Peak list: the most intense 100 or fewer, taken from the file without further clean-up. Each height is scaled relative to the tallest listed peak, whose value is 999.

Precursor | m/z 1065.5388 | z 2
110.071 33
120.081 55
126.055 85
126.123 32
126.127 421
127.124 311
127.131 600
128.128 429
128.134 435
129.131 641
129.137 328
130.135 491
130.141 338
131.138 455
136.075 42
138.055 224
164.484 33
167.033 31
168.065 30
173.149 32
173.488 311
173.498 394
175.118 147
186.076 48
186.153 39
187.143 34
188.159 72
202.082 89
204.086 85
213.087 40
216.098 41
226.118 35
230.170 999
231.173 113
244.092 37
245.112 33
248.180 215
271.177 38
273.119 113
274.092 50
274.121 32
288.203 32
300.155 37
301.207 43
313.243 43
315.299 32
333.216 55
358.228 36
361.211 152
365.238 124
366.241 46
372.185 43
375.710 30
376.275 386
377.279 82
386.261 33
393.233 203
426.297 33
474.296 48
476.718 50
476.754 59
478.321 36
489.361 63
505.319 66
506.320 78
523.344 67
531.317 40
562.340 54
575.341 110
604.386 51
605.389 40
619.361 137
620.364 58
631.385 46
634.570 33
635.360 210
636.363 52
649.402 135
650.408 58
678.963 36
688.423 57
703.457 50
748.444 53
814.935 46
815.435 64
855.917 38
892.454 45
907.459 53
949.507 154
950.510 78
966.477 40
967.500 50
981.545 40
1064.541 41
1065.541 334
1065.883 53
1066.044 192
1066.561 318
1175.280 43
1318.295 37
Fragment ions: 175.118 is y1, 288.203 is y2, 649.402 is y5, 949.507 is y8, 393.233 is b1, 506.320 is b2, 635.360 is b3, 748.444 is b4, 271.177 is y2-NH3, 631.385 is y5-H2O, 365.238 is a1, 478.321 is a2, 1065.541 is parent++, 120.081 is immonium F, 136.075 is immonium Y, 230.170 is cleaved tag, 126.123 is tag reporter, 126.127 is tag reporter, 127.124 is tag reporter, 127.131 is tag reporter, 128.128 is tag reporter, 128.134 is tag reporter, 129.131 is tag reporter, 129.137 is tag reporter, 130.135 is tag reporter, 130.141 is tag reporter, 131.138 is tag reporter, 231.173 is cleaved tag M+1, 366.241 is a1 M+1, 636.363 is b3 M+1, 650.408 is y5 M+1, 950.510 is y8 M+1, 1066.044 is parent++ M+1
Likeliest peptide: (tmt)-YLEIC(cam)SADGQDTLFLR (prob. 99%)
PTMs: a TMT 6/10/11-plex tag on the N-terminus and carbamidomethylation on C5
Theoretical neutral mass: 2129.0666 Da
Mass error: -1.7 ppm
Precursor neutral mass: 2129.063 Da
Order not shown by the fragments: C5-D8, G9-D11, T12-F14

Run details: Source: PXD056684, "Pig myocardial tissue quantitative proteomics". The material is from Sus scrofa domesticus. Sample conditions: strain: Large White; material: myocardial tissue. Peptides were generated by digestion with trypsin. For these measurements the instrument was Orbitrap Fusion and fragmentation was done by HCD.